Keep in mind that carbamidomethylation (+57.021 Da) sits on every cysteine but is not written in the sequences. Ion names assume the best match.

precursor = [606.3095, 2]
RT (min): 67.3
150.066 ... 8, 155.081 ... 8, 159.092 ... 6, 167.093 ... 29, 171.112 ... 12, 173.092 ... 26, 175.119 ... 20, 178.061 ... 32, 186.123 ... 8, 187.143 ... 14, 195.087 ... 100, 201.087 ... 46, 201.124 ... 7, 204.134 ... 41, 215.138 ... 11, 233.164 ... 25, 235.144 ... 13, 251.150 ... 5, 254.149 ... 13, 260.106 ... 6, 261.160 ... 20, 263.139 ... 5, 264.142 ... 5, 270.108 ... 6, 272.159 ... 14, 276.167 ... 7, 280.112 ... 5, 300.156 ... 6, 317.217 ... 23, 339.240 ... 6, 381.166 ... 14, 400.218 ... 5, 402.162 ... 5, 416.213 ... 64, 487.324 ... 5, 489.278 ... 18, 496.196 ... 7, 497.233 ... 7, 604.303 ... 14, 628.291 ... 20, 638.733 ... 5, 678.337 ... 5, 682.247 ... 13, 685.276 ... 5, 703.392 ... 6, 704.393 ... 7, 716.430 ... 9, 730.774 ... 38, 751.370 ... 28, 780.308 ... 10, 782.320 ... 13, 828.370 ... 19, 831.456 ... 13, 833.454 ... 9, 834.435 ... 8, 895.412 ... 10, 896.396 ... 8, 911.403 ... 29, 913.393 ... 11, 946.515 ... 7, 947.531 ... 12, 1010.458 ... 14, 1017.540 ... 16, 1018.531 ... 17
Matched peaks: [(204.13, "y2+"), (317.22, "y3+"), (487.32, "y5+"), (716.43, "y8+"), (831.46, "y9+"), (1017.54, "y10+"), (195.09, "b2+"), (381.17, "b3+"), (496.20, "b4+"), (782.32, "b8+"), (895.41, "b9+"), (186.12, "y2-H2O+"), (167.09, "a2+"), (159.09, "imm W")]
Likeliest peptide: GHWDGTAGIIGK
Match confidence: firm, 99%
Modifications: none
Theoretical neutral mass: 1210.6095 Da
Matched intensity: 30%
Bonds covered: 7 of 11
Source protein: NADH-quinone oxidoreductase subunit F (nuoF, Q5LPS2)
Residues: 27-38
Species: Ruegeria pomeroyi
Neutral mass: 1210.604 Da
Likely co-fragmented peptide: AEVCFDNVTR, 2+, precursor 605.78. Ions: y1+ 175.12, b2+ 201.09, y2+ 276.17, b3+ 300.16, y4+ 489.28, y5+ 604.30, y6+ 751.37, y7+ 911.40

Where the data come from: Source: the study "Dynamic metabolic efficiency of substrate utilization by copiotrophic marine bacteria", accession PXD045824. The study's record names Alteromonas macleodii and Ruegeria pomeroyi DSS-3. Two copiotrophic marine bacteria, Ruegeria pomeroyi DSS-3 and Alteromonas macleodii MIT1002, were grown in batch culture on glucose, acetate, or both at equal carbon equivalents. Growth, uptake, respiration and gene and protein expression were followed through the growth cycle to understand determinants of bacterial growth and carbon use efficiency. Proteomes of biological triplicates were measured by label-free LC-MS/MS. Recorded for this sample: strain: DSS-3; material: cells; medium: acetate. Digestion was done with trypsin. Spectra from Orbitrap Fusion.